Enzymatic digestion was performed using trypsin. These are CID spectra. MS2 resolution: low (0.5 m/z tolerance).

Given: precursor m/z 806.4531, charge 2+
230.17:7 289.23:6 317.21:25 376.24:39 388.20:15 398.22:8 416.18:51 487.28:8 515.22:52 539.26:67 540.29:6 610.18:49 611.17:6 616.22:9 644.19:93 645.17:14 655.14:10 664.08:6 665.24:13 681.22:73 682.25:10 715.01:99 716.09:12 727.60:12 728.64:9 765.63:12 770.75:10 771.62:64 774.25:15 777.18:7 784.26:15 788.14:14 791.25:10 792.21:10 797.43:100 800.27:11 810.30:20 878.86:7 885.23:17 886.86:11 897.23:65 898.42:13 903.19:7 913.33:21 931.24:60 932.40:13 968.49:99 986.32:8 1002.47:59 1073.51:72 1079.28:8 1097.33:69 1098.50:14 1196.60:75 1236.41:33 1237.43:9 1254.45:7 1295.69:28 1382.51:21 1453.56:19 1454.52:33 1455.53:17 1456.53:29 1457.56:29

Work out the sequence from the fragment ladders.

Since the precursor at m/z 806.4531 has charge 2+, its neutral mass is 1610.892 Da.

y series, C-terminal end first, starting from the mass of water plus a proton (19.018):
y1 376.24: +357.22 = K(+229.16)
y2 539.26: +163.02 = Y
y3 610.18: +70.92 = A
y4 681.22: +71.04 = A
y5 810.30: +129.08 = E
y6 897.23: +86.93 = S
y7 968.49: +71.26 = A
y8 1097.33: +128.84 = E
y9 1196.60: +99.27 = V
y10 1295.69: +99.09 = V
From: last y ion; to: whole peptide (MH+); difference: 316.21 = S with the terminal +229.16

b series read N-terminus first; origin at a proton (1.007):
b1 317.21: +316.20 = S with the terminal +229.16
b2 416.18: +98.97 = V
b3 515.22: +99.04 = V
b4 644.19: +128.97 = E
b? 931.24: +287.05 = tentatively M + R, or T + W, order unknown
b? 1002.47: +71.23 = A
b? 1073.51: +71.04 = A
b? 1236.41: +162.90 = Y
MH+ less water exceeds the last b ion by 357.48, corresponding to K(+229.16)

Match: (tmt)-SVVEASEAAYK(tmt), calculated mass 1610.892 Da.

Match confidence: firm
Peaks accounted for: 289.23: a1, 317.21: b1, 376.24: y1, 388.20: a2, 398.22: b2-H2O, 416.18: b2, 487.28: a3, 515.22: b3, 539.26: y2, 540.29: y2 isotope, 610.18: y3, 611.17: y3 isotope, 616.22: a4, 644.19: b4, 645.17: b4 isotope, 681.22: y4, 682.25: y4 isotope, 784.26: b6-H2O, 797.43: precursor-H2O 2+, 810.30: y5, 897.23: y6, 898.42: y6 isotope, 913.33: b7-H2O, 931.24: b7, 932.40: b7 isotope, 968.49: y7, 1002.47: b8, 1073.51: b9, 1097.33: y8, 1098.50: y8 isotope, 1196.60: y9, 1236.41: b10, 1237.43: b10 isotope, 1295.69: y10